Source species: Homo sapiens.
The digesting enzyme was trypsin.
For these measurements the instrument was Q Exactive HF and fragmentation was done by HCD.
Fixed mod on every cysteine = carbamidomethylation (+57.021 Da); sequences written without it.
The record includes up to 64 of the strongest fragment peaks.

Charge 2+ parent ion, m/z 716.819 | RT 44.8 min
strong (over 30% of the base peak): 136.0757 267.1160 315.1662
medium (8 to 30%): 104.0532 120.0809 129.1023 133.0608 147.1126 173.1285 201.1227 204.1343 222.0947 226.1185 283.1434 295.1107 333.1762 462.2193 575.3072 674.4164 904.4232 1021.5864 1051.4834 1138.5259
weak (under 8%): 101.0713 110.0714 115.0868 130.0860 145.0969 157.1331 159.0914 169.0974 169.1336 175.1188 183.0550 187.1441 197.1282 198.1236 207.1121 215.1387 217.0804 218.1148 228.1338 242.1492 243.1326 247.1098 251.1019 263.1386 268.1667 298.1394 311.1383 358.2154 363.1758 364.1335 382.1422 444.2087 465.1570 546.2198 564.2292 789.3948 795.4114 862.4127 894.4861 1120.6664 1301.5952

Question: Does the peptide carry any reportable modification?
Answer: No, none to report.

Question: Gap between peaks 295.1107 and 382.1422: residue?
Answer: Here the gap is 87.0315, a match for serine (S) with its residue mass of 87.0320.

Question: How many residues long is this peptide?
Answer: It contains 12 residues.

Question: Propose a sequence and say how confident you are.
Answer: MYSFDDVLEEGK
Probability: 99%
Could also be: none close

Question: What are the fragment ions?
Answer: imm(M) 104.0532, imm(F) 120.0809, y1-H2O+ 129.1023, y1-NH3+ 130.0860, imm(Y) 136.0757, y1+ 147.1126, y2+ 204.1343, internal LE-CO 215.1387, internal LE 243.1326, internal YS 251.1019, a2+ 267.1160, b2+ 295.1107, y3-H2O+ 315.1662, y3+ 333.1762, b3-H2O+ 364.1335, b3+ 382.1422, y4-H2O+ 444.2087, y4+ 462.2193, y5+ 575.3072, y7+ 789.3948, y8+ 904.4232, y9+ 1051.4834, y10+ 1138.5259, y11+ 1301.5952